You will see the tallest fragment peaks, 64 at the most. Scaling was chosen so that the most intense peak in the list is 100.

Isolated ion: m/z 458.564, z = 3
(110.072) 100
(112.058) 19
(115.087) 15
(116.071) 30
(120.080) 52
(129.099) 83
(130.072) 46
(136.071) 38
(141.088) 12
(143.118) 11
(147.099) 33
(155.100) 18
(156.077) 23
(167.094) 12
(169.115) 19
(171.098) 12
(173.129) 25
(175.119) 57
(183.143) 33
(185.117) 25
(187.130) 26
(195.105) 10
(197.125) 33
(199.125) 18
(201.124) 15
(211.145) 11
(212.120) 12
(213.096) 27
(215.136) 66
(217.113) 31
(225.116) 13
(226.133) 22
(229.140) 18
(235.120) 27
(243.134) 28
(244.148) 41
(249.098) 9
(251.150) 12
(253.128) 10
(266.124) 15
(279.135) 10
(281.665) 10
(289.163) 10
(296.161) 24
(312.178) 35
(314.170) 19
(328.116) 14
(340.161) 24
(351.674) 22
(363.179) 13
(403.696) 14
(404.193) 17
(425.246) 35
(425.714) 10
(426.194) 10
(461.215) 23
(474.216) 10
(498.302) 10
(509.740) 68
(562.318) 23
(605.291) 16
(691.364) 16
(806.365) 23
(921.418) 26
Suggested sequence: ELIPDDEHLHR 99%
Formula: C59H92N18O20 | Share of listed intensity explained: 28% | Observed mass: 1372.670 Da | Residues whose order the peaks leave open: E1-L2, H8-L9
Peak annotations: 110.07: imm H, 175.12: y1, 243.13: b2, 281.67: y4++, 312.18: y2, 328.12: int(PDD), 340.16: y8+++, 403.70: y6++, 461.22: y7++, 509.74: y8++, 562.32: y4, 691.36: y5, 921.42: y7

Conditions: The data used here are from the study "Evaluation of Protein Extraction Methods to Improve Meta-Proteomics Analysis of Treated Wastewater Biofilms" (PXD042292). Proteolysis was carried out with trypsin. Spectra from Q Exactive HF.